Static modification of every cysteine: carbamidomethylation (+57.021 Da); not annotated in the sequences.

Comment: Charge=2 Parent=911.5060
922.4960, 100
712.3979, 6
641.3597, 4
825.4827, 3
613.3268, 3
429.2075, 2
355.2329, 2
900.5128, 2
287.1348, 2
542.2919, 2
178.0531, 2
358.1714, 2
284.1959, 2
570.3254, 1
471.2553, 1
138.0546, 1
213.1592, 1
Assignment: GAILTTMLVSRNFSVGR
Confidence: 45%
Competing matches: anything else [55%]
Observed mass: 1820.997 Da
Ions assigned: y(8) = 922.4960, b(4) = 355.2329, b(9) = 900.5128, int LV = 213.1592

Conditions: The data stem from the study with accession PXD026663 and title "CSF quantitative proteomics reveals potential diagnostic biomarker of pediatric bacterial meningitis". The sample derives from Homo sapiens. Sample details: material: cerebrospinal fluid. For digestion, trypsin was used. Measurements were performed with Q Exactive as the instrument. The peak lists were processed by MaxQuant, which moves fragments of known charge to their 1+ m/z.